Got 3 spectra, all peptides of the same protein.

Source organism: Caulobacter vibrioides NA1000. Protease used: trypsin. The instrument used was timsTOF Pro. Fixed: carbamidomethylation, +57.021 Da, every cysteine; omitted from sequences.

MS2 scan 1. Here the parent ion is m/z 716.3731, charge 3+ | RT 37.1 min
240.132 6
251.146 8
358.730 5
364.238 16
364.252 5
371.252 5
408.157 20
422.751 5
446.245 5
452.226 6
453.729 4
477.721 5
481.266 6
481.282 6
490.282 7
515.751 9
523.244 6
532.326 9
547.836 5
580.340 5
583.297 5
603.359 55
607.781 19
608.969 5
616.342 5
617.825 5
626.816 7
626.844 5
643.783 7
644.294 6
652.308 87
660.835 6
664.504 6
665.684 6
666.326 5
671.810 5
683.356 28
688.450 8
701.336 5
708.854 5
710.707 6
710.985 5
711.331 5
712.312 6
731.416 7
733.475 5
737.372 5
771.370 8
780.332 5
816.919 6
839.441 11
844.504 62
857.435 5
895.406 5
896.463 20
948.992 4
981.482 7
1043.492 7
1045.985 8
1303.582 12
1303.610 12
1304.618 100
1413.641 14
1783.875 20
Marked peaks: y13^2 at 652.308, b8 at 844.504, b6 at 603.359, y7 at 683.356, y10 at 896.463, y18 at 1783.875, int PYM(+15.99) at 408.157, b3 at 364.238, y14-H2O at 1413.641, y13 at 1303.610, y9 at 839.441, b5 at 532.326, b2 at 251.146, y11 at 1043.492, y13-NH3^2 at 643.783, prec-NH3^3 at 710.707, b7^2 at 358.730, b11-NH3^2 at 617.825, b8^2 at 422.751, y7-NH3 at 666.326, y19^2 at 948.992
Peptide: IHIPAALQPYM(+15.99)GGVTHIGGQA, 0.99

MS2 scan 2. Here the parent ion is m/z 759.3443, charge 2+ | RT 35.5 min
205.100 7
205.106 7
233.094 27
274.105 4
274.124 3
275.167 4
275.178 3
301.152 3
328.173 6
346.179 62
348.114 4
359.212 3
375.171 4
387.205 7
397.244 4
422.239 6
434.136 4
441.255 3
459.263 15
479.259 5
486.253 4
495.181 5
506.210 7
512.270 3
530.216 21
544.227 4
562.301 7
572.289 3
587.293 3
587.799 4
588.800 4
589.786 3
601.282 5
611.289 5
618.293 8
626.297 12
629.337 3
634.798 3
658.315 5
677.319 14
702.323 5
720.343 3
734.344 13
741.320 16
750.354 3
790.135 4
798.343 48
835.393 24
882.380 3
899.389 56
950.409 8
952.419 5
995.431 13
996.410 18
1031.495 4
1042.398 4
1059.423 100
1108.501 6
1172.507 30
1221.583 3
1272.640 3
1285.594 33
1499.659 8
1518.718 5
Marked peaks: y10 at 1059.423, b3 at 346.179, y9 at 899.389, y8 at 798.343, y12 at 1285.594, y11 at 1172.507, b2 at 233.094, y9-CH4SO at 835.393, y10^2 at 530.216, y7 at 741.320, b4 at 459.263, y8-CH4SO at 734.344, y6 at 626.297, int LLC at 387.205, y6-CH4SO at 562.301, a2 at 205.100, b3-H2O at 328.173, y11-CH4SO at 1108.501, y4 at 422.239, b6-H2O at 702.323, b5-H2O at 601.282, y5 at 479.259, y10-NH3 at 1042.398, int TGD at 274.105, int CTGD at 434.136, y3 at 275.167, int LCT at 375.171, int LC at 274.124, y12-CH4SO at 1221.583, b6 at 720.343, b4-H2O at 441.255
Peptide: TMLLCTGDM(+15.99)GFGAK, 0.99

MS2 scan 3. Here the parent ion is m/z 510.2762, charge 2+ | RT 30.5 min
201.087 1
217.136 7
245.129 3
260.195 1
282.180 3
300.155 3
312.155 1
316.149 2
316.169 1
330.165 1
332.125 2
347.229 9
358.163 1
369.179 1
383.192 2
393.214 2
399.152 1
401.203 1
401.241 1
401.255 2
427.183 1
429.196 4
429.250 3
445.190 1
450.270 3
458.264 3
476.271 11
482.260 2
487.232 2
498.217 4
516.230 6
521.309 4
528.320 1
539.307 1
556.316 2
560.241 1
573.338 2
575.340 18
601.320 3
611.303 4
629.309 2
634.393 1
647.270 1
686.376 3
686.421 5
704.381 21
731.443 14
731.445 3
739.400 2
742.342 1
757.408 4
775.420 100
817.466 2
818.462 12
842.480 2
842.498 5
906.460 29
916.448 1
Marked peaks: y7 at 775.420, y8 at 906.460, y6 at 704.381, y5 at 575.340, y4 at 476.271, y3 at 347.229, a2 at 217.136, int AEVE at 429.196, y7-H2O at 757.408, y6-H2O at 686.376, y4-H2O at 458.264, int AEV at 300.155, b2 at 245.129, int MAE at 332.125, int VES at 316.149, int EVE at 358.163, int ESL at 330.165, int ESL-H2O at 312.155, int EVES at 445.190, b7-H2O at 742.342, b3 at 316.169, int AE at 201.087, y2 at 260.195
Peptide: LMAEVESLK, 0.99

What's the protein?
Serine--tRNA ligase (serS, B8GX53).

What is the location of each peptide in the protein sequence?
LMAEVESLK (73-81), TMLLCTGDMGFGAK (374-387), IHIPAALQPYMGGVTHIGGQA (462-482).

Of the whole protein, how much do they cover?
covered=44; length=482 residues; coverage=9%